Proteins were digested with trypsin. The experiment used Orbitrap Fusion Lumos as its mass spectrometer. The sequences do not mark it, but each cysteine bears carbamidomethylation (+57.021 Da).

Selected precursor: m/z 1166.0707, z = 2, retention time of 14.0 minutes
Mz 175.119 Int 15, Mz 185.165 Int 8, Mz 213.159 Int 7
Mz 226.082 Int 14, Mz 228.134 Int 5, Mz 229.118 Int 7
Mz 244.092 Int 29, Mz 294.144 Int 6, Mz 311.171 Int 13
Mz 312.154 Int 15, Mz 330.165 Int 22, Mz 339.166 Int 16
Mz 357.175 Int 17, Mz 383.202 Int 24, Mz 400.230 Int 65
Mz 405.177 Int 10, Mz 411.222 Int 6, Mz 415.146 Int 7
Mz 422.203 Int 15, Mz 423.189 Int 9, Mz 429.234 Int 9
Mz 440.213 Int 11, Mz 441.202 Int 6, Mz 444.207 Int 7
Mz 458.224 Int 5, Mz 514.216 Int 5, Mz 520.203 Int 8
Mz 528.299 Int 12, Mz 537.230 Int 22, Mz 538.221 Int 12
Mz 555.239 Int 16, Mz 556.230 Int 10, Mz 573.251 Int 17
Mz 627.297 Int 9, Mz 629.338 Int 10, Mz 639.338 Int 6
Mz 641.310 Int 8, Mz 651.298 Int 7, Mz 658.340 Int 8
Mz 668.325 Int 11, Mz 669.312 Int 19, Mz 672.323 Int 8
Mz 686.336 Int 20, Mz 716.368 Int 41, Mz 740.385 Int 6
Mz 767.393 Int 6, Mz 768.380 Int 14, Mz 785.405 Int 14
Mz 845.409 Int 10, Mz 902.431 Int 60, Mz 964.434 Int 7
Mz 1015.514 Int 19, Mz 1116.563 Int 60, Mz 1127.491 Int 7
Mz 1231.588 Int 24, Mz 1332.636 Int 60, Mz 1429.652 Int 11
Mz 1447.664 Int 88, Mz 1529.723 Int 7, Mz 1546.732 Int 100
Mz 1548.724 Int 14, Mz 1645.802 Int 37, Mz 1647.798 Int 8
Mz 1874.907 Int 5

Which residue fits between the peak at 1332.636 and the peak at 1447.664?
The gap equals 115.028 and corresponds to aspartate (D), which has a residue mass of 115.027.

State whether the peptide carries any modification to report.
No, there is none to report.

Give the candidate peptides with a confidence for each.
1) ENLTDLVVDTDTLGESTQPQR: firm, 99%

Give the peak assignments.
y14 1546.73 | y13 1447.66 | y3 400.23 | y8 902.43 | y10 1116.56 | y12 1332.64 | y6 716.37 | y15 1645.80 | b2 244.09 | y3-NH3 383.20 | y11 1231.59 | LTD internal 330.17 | b6 686.34 | b6-NH3 669.31 | y9 1015.51 | b3 357.18 | b5 573.25 | b5-H2O 555.24 | b3-H2O 339.17 | LTD-H2O internal 312.15 | y1 175.12 | b2-H2O 226.08 | b7-NH3 768.38 | b7 785.41 | b4-H2O 440.21 | b6-H2O 668.33 | y13-H2O 1429.65 | y7 845.41 | b5-NH3 556.23 | y5 629.34 | TDLV internal 429.23 | a6 658.34 | LV-CO internal 185.17 | NLTD internal 444.21 | LV internal 213.16 | DL internal 229.12 | b4-NH3 441.20 | b7-H2O 767.39 | NL internal 228.13 | b4 458.22

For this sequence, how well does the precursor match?
The m/z calculates to 1166.0692, so the error is +1.3 ppm.